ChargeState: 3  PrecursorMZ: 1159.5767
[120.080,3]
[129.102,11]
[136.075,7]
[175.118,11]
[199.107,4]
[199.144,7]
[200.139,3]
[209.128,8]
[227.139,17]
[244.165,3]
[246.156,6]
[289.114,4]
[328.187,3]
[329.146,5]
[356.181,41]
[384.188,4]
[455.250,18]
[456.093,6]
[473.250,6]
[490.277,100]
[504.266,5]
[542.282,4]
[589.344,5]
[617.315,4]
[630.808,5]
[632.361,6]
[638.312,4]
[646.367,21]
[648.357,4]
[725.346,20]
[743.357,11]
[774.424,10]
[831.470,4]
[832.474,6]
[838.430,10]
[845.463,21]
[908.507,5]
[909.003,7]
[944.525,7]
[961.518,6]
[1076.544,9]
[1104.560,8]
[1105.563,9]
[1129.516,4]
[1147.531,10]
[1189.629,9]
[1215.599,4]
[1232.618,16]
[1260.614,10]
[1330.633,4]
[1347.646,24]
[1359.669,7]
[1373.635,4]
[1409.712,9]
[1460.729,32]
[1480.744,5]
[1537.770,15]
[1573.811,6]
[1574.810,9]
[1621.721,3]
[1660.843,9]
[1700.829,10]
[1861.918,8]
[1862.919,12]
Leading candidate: AKGGVLDM(+15.99)ETEIVSSATAYGAGYIDESLKDLEK
Confidence in the match: fairly high
Calculated mass: 3475.6916 Da
Precursor mass error: +4.8 ppm
Explained intensity: 23%
Bond coverage: 14 of 32
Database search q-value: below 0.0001
Observed mass: 3475.708 Da
Residues whose order the peaks leave open: A1-K2, G3-E11, S14-A18, G22-Y23, S27-L28, D30-K33
Assignments: b3-H2O²⁺ 120.080; y1-H2O 129.102; Y immonium 136.075; b2 200.139; y4 504.266; b12²⁺ 630.808; y5 632.361; y7 832.474; y8 961.518; y9 1076.544; b11-H2O 1129.516; b11 1147.531; y10 1189.629; a12 1232.618; b12 1260.614; b13 1359.669; y12 1409.712; y13 1480.744; y14 1537.770; y15 1700.829

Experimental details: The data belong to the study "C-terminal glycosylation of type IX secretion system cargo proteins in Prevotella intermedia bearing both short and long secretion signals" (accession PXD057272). The sample material stems from Prevotella intermedia ATCC 25611 = DSM 20706. Experimental condition: strain: ATCC 25611; medium: brain-heart infusion and tryptic soy broth with hemin, vitamin K and cysteine; time: 24 h growth. Digested with trypsin. Which instrument? Orbitrap Fusion Lumos.